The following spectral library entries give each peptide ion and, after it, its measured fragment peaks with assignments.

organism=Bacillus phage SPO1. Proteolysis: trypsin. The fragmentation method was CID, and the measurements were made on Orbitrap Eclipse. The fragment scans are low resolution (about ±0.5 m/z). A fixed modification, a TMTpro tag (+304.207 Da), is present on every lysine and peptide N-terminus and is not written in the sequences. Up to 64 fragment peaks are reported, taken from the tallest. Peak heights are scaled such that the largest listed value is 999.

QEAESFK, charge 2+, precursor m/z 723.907
230.15 | 60
305.16 | 75
375.18 | 96
433.15 | 247 <b1>
434.07 | 159
451.17 | 390 <y1>
452.13 | 132 <y1 iso1>
562.15 | 265 <b2>
563.13 | 174
598.14 | 145 <y2>
599.12 | 151
605.21 | 68 <a3>
609.75 | 52
633.06 | 145 <b3>
634.08 | 153
680.03 | 84
685.14 | 321 <y3>
686.20 | 350
687.40 | 52
688.78 | 77
690.95 | 56
692.11 | 664
693.01 | 63
693.65 | 59
696.04 | 66
702.41 | 243
706.25 | 315
715.41 | 477
762.05 | 248 <b4>
763.20 | 344
814.16 | 137 <y4>
815.21 | 167
832.38 | 55 <b5-NH3>
849.15 | 95 <b5>
850.25 | 190
885.91 | 480
887.35 | 43
969.07 | 43
978.00 | 43
979.21 | 118 <b6-NH3>
996.12 | 75
997.20 | 222
1014.21 | 88 <y6>
1015.13 | 264
1015.92 | 144
1143.26 | 132
1215.41 | 66
1216.48 | 63
1218.54 | 357
1269.38 | 55
1270.28 | 43
1271.33 | 46
1273.38 | 60
1274.41 | 44
1275.39 | 73
1286.34 | 333
1287.32 | 999
1288.33 | 543
1289.34 | 360
1290.36 | 700
1291.39 | 779
1292.36 | 844
1293.35 | 743
1294.32 | 98
Reliability: 0.99

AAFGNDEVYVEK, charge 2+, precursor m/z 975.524
376.20 | 332 <b1>
447.19 | 342 <b2>
451.12 | 604 <y1>
452.05 | 123 <y1 iso1>
580.17 | 571 <y2>
594.11 | 367 <b3>
679.21 | 417 <y3>
765.03 | 192 <b5>
807.41 | 117
842.14 | 934 <y4>
843.08 | 305 <y4 iso1>
857.67 | 95
859.51 | 124
880.23 | 856 <b6>
881.47 | 227
884.11 | 82
892.60 | 92
896.13 | 82
903.09 | 86
916.50 | 87
941.11 | 223 <y5>
942.35 | 105
942.97 | 136
944.60 | 138
952.44 | 85
954.01 | 117
957.47 | 398
958.53 | 174
966.65 | 341 <prec-H2O^2>
1009.19 | 342 <b7>
1010.20 | 146 <b7 iso1>
1052.15 | 138
1070.27 | 463 <y6>
1071.19 | 245 <y6 iso1>
1080.09 | 94
1108.24 | 742 <b8>
1109.26 | 239 <b8 iso1>
1185.34 | 97 <y7>
1271.21 | 659 <b9>
1272.13 | 334 <b9 iso1>
1299.11 | 131
1299.98 | 134
1356.35 | 509 <y9>
1357.31 | 172 <y9 iso1>
1370.35 | 604 <b10>
1371.28 | 252 <b10 iso1>
1499.31 | 759 <b11>
1500.36 | 258 <b11 iso1>
1503.37 | 551 <y10>
1504.26 | 137 <y10 iso1>
1574.29 | 489
1575.31 | 269
1645.34 | 104
1720.42 | 96
1777.31 | 164
1788.45 | 192
1789.36 | 599
1790.38 | 332
1791.42 | 386
1792.36 | 371
1793.34 | 500
1794.37 | 729
1795.39 | 999
1796.61 | 257
Reliability: 0.99

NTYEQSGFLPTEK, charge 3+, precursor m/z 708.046
380.47 | 30
380.96 | 36
389.84 | 520 <y4^2>
404.29 | 40
437.74 | 44
446.37 | 146 <y5^2>
451.12 | 166 <y1>
452.18 | 32 <y1 iso1>
463.12 | 47
517.08 | 54
519.87 | 38
533.24 | 36
533.97 | 68
542.42 | 36
552.08 | 38
556.46 | 41
580.16 | 48 <y2>
591.80 | 31 <y8^2>
606.63 | 70
616.37 | 470 <b8^2>
618.54 | 46
622.01 | 149
622.78 | 45
632.10 | 52
642.21 | 82
654.08 | 41
661.83 | 41
663.57 | 57
667.13 | 29
669.13 | 33
672.90 | 999 <b9^2>
674.06 | 46
678.53 | 33
682.91 | 43
687.49 | 51
690.18 | 50
696.36 | 45
699.36 | 55
719.45 | 34
747.16 | 29
751.51 | 48
760.18 | 70
778.20 | 524 <y4>
779.17 | 256 <y4 iso1>
780.22 | 59
784.16 | 75 <a4>
785.38 | 50
786.09 | 95
827.67 | 58
829.54 | 241
836.12 | 65
836.77 | 91 <b12^2>
853.37 | 49
891.32 | 82 <y5>
899.33 | 31
983.02 | 60
984.27 | 53
1012.05 | 52
1231.16 | 72
1231.89 | 37
1255.25 | 30
1344.21 | 98
1345.35 | 162
1346.32 | 84
Reliability: 0.98

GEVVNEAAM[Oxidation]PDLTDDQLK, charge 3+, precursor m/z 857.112
326.12 | 47
426.99 | 33
450.15 | 27
451.15 | 392 <y1>
452.10 | 67 <y1 iso1>
466.58 | 82 <b6^2>
502.21 | 227 <b7^2>
537.62 | 400 <b8^2>
564.08 | 146 <y2>
590.07 | 51 <b3>
602.24 | 55
611.19 | 555 <b9^2>
665.55 | 112 <y9-H2O^2>
666.45 | 32
674.75 | 999 <y9^2>
689.07 | 71 <b4>
690.35 | 28
748.26 | 204 <y10^2>
773.37 | 71
774.09 | 92 <b12^2>
781.15 | 30
783.51 | 101 <y11^2>
784.90 | 77
785.92 | 35
803.04 | 30 <b5>
807.26 | 35 <y4>
819.43 | 45 <y12^2>
823.96 | 87
824.59 | 88 <b13^2>
829.44 | 53
834.33 | 45
835.36 | 75
835.96 | 82
839.07 | 34
844.74 | 43
845.54 | 31
898.04 | 66
922.11 | 144 <y5>
923.02 | 39 <y5 iso1>
932.02 | 65
932.63 | 31
994.29 | 36 <b16-H2O^2>
1003.42 | 171 <b16^2 or b7>
1023.31 | 153 <y6>
1024.30 | 34 <y6 iso1>
1050.78 | 65 <b17-H2O^2>
1059.54 | 277
1060.25 | 437 <b17^2>
1074.24 | 121 <b8>
1075.43 | 51 <b8 iso1>
1220.24 | 31
1221.24 | 623 <b9>
1222.27 | 292 <b9 iso1>
1309.18 | 28
1330.34 | 53
1331.38 | 40
1348.32 | 403 <y9>
1349.31 | 202 <y9 iso1>
1350.13 | 44
1552.26 | 27
1553.21 | 48
1555.26 | 36
1557.45 | 42
1558.30 | 31
Reliability: 0.99